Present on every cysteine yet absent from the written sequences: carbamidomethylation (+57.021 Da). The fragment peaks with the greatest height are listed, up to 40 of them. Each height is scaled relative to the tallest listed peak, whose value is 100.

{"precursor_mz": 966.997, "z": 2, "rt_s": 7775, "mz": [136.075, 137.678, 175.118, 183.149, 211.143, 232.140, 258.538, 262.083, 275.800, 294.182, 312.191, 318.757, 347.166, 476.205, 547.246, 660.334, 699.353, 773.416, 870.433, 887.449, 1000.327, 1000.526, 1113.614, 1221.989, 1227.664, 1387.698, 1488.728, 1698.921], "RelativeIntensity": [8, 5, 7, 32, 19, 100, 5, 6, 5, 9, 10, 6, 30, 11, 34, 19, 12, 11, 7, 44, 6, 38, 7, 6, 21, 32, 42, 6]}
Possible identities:
- FSPLTCNLINLLAEN[+0.9840]GR [almost certain]
PTMs: deamidation on N15
Calculated mass: 1931.9775 Da
Share of listed intensity explained: 89%
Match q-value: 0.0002
Source protein: ATP synthase peripheral stalk subunit OSCP, mitochondrial (ATP5PO, A0ABI7YNG7)
Protein positions: 101-117
Organism: Felis catus
Measured neutral mass: 1931.979 Da
Labelled peaks: 232.14 y2; 887.45 y8; 1488.73 y13; 1000.53 y9; 547.25 y5; 183.15 internal-PL-CO; 1387.70 y12; 347.17 y3; 1227.66 y11; 660.33 y6; 211.14 internal-PL; 476.21 y4; 773.42 y7; 312.19 internal-PLT; 294.18 internal-PLT-H2O; 175.12 y1; 1113.61 y10; 870.43 y8-NH3; 262.08 internal-TC

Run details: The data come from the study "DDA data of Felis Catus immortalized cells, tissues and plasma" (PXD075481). Taxonomy: Felis catus. Recorded for this sample: material: brain tissue; health: healthy. Peptides were generated by digestion with trypsin. The spectra come from Q Exactive HF, and fragmentation was by HCD.